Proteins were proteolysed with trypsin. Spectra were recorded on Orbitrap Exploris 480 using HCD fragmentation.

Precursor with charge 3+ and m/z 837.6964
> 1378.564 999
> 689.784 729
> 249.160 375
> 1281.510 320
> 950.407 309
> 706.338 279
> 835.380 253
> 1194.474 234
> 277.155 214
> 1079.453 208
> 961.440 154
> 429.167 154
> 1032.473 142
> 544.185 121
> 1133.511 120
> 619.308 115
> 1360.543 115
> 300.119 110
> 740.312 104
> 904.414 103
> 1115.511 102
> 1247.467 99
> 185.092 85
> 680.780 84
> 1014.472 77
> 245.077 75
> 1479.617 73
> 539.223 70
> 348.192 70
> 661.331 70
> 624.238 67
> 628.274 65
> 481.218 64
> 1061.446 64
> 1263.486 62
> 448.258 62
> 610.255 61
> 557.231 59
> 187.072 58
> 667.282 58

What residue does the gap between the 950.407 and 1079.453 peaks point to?
Gap: 129.046 | Match: glutamate (E) | Residue mass: 129.043

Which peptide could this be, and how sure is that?
LYAGAGGAGGEGATPSDEDESSRDEL
Posterior probability: 0.99

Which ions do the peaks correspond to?
619.308: y5; 706.338: y6; 835.380: y7; 950.407: y8; 1079.453: y9; 1194.474: y10; 1281.510: y11; 1378.564: y12; 689.784: y12^2; 1479.617: y13; 740.312: y13^2; 277.155: b2; 348.192: b3; 661.331: b8; 904.414: b11; 961.440: b12; 1032.473: b13; 1061.446: y9-H2O; 1360.543: y12-H2O; 680.780: y12-H2O^2; 1014.472: b13-H2O; 1115.511: b14-H2O; 249.160: a2; 185.092: PS internal; 187.072: GE internal; 245.077: DE internal; 300.119: PSD internal

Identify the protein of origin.
Endoplasmic reticulum chaperone BIP (RvY_10061-1, A0A1D1VBI0, Ramazzottius varieornatus), residues 638 to 663.

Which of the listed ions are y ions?
y5, y6, y7, y8, y9, y10, y11, y12 and y13.